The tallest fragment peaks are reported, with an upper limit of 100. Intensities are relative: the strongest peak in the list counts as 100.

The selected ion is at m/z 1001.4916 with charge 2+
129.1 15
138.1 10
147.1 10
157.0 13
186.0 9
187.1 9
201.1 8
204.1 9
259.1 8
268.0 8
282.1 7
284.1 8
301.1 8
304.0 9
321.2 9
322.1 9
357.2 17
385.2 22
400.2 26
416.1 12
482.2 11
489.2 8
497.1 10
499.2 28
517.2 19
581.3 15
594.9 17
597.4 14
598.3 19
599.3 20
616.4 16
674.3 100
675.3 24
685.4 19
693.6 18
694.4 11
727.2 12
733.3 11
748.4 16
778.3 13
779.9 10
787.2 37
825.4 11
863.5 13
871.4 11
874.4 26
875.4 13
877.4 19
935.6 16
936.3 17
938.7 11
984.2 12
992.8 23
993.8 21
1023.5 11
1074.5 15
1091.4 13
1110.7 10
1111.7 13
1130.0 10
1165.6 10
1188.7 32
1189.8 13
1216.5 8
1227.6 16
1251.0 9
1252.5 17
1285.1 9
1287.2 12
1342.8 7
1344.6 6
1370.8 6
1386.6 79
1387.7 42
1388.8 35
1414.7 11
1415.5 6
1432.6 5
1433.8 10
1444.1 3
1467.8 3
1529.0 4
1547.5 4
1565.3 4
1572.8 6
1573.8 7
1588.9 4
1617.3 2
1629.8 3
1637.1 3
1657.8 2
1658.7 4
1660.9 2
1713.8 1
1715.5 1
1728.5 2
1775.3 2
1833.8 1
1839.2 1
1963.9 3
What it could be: {"VNSDTVPTNTVSLPSGDNGK": "confident"}
Mass error: +1.8 ppm; Cleavages seen: 10 of 19; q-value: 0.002; Order taken from the database: V1-D4, P7-T8, T10-V11, P14-N18
Identified fragments: 129.1: y1-H2O; 147.1: y1; 186.0: a2 or y2-H2O; 187.1: y2-NH3; 204.1: y2; 284.1: b3-NH3; 416.1: b4; 489.2: a5; 499.2: b5-H2O; 517.2: b5; 594.9: y12²⁺; 598.3: b6-H2O; 599.3: b6-NH3; 616.4: b6; 674.3: y7; 675.3: y7 iso1; 787.2: y8; 874.4: y9; 875.4: y9 iso1; 1074.5: y11; 1188.7: y12; 1189.8: y12 iso1; 1386.6: y14; 1387.7: y14 iso1; 1467.8: y15-H2O

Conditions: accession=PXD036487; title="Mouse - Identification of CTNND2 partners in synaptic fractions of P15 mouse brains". Sample source (organism): Mus musculus. Sample details: strain: Swiss; material: brain synaptic membrane fraction; time: postnatal day 15. Peptides were generated by digestion with trypsin. The spectra come from Orbitrap Fusion, and fragmentation was by HCD. The fragment scans are low resolution (about ±0.5 m/z).